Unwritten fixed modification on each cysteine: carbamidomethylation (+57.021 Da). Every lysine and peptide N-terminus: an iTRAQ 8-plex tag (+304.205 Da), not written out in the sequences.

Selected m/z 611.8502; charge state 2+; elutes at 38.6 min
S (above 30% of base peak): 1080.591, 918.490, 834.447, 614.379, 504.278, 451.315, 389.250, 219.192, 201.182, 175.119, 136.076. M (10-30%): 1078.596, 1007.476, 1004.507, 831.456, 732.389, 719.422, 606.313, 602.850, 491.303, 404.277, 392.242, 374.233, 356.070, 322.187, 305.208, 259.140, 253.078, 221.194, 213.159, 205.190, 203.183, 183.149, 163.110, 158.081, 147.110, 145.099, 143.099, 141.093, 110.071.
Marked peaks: 175.119 (y1 +R), 389.250 (y3 +IT), 504.278 (y4 +D), 732.389 (y6 +LD), 831.456 (y7 +V), 392.242 (b1 +S), 719.422 (b4 +VLD), 834.447 (b5 +D), 259.140 (y2-NH3), 602.850 (prec-H2O++)
Interpretation: SVLDDITR (confidence 99%)
Mods: only the fixed ones
Monoisotopic mass: 1221.6872 Da
Mass error: -1.1 ppm
Intensity explained: 26%
Cleavages seen: 5 of 7
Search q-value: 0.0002
Protein match: Steroid receptor RNA activator 1 (C7M84_000501, A0A423TWH8)
Residues whose order the peaks leave open: L3-D4, I6-T7

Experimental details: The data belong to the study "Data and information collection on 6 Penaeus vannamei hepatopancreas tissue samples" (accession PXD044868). The material is from Penaeus vannamei. Conditions of this sample: material: hepatopancreas; treatment: white spot syndrome virus infection; time: 12 h post infection. Proteolytic enzyme: trypsin. Acquisition instrument: Q Exactive HF.